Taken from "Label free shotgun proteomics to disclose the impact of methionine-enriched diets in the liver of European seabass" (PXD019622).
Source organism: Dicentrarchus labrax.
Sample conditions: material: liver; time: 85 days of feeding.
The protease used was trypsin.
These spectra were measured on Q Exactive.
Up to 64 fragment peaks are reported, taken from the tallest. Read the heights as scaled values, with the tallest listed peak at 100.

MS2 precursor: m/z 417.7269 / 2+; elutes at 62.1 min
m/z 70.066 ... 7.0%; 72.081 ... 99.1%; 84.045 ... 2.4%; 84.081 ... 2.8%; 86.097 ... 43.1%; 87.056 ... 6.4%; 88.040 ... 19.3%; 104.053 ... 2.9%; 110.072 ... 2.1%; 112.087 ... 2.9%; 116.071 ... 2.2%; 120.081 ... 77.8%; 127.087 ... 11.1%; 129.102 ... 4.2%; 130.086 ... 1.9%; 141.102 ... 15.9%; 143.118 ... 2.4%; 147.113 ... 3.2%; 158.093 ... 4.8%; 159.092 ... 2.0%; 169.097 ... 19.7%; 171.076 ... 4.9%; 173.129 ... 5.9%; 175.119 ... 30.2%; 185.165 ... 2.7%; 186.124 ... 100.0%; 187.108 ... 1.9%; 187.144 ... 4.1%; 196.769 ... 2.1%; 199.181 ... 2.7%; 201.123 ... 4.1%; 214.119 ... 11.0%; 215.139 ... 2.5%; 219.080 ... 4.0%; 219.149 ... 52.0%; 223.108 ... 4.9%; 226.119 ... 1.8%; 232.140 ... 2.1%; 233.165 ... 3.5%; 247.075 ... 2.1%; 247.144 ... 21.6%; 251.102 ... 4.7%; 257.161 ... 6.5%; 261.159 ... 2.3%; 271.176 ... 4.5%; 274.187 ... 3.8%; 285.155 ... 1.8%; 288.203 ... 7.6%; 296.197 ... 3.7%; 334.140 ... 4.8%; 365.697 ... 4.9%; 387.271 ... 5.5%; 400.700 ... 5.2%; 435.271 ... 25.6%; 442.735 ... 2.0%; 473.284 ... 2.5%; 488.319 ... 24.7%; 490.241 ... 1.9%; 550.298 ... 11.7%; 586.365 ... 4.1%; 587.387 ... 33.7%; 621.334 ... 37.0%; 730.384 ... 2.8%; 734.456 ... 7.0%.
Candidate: NVADFIR, 95%
Mods: none | Chemical formula: C37H59N11O11 | Mass error: -0.4 ppm | Explained intensity: 62% | Order not fixed by the main ion series: N1-V2
Assignments: y1 at 175.119, y2 at 288.203, y3 at 435.271, y4 at 550.298, y5 at 621.334, b2 at 214.119, b3 at 285.155, y1-NH3 at 158.093, y2-NH3 at 271.176, a1 at 87.056, a2 at 186.124, a3 at 257.161, internal FI-CO at 233.165, internal FI at 261.159, internal ADF at 334.140, imm V at 72.081, imm L/I at 86.097, imm D at 88.040, imm R-NH3 at 112.087, imm F at 120.081